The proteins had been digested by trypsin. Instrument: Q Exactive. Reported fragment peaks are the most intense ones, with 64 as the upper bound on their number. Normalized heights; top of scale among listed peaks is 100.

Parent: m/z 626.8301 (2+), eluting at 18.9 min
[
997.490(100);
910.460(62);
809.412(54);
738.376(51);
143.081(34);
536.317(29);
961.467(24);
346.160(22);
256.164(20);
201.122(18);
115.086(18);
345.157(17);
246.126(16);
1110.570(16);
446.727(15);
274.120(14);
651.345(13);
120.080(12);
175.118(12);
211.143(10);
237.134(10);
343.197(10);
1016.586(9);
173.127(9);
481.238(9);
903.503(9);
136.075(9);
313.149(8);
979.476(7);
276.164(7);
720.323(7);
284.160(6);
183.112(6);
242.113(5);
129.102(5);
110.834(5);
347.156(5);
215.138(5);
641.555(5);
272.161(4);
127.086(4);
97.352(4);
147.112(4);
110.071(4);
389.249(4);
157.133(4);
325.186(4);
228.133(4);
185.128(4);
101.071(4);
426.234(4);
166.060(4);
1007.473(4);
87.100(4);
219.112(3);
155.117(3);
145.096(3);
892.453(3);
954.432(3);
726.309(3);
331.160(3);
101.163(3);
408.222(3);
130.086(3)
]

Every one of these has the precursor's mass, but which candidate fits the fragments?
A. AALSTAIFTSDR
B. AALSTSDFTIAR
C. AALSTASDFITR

Candidate C. b and y ions with a match: 9 for A, 8 for B and 13 for C.

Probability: 0.99
Assignments:
m/z 115.086: a2
m/z 120.080: imm F
m/z 143.081: b2
m/z 157.133: int. AL-28
m/z 173.127: int. LS-28
m/z 175.118: y1
m/z 183.112: int. LS-18
m/z 185.128: int. AL
m/z 201.122: int. LS
m/z 215.138: int. IT
m/z 256.164: b3
m/z 272.161: int. ALS
m/z 276.164: y2
m/z 325.186: b4-18
m/z 343.197: b4
m/z 347.156: int. STAS
m/z 389.249: y3
m/z 426.234: b5-18
m/z 446.727: y8-18(2+)
m/z 536.317: y4
m/z 651.345: y5
m/z 738.376: y6
m/z 809.412: y7
m/z 892.453: y8-18
m/z 910.460: y8
m/z 979.476: y9-18
m/z 997.490: y9
m/z 1110.570: y10